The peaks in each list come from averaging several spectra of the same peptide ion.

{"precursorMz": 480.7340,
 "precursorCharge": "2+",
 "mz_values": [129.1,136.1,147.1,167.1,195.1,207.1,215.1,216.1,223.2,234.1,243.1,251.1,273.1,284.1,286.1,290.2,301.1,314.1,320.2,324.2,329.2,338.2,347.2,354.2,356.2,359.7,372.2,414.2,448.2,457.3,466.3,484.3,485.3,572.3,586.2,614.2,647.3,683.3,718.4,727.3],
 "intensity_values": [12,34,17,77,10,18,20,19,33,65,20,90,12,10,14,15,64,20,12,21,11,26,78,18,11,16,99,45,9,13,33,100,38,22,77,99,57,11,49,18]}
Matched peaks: 147.1 y1 | 234.1 y2 | 347.2 y3 | 484.3 y4 | 647.3 y5 | 324.2 y5 2+ | 718.4 y6 | 359.7 y6 2+ | 243.1 b2 | 314.1 b3 | 614.2 b5 | 727.3 b6 | 129.1 y1-H2O | 329.2 y3-H2O | 215.1 a2 | 286.1 a3 | 136.1 imm(Y) | 485.3 y4 isotope
Leading candidate: E[Glu->pyro-Glu]MAYHLSK (confidence 99%)
Mods: cyclisation to pyroglutamate on E1
Bond coverage: 6 of 7
Taxon: Rattus norvegicus
Residues the ladder does not order: E1-M2

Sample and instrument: Species: Rattus norvegicus. Peptides were fragmented with CID. The fragment scans are low resolution (about ±0.5 m/z).